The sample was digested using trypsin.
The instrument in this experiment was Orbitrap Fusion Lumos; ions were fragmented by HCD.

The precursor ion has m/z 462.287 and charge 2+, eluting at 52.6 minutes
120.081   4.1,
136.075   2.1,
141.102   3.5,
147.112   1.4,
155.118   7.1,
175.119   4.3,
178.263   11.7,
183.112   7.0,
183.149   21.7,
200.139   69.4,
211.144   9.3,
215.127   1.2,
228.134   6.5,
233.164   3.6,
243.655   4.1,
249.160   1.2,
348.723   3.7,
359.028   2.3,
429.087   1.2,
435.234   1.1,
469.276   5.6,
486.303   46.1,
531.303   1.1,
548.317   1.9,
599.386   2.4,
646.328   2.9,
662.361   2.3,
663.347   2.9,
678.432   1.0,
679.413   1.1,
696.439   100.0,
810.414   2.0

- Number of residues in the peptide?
  Its length is 8 residues.

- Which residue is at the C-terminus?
  R = arginine.

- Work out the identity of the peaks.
  y1	175.119
int. IP-28	183.149
a2	200.139
int. IP	211.144
b2	228.134
y4^2	243.655
y6^2	348.723
y4-17	469.276
y4	486.303
y5	599.386
y6-18	678.432
y6-17	679.413
y6	696.439

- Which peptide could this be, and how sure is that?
  NIPIPTLR
P(correct): 99%

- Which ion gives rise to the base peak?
  m/z 696.439 represents y6, namely the last 6 residues (PIPTLR), charge 1+.

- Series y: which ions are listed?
  y1, y4, y5 and y6.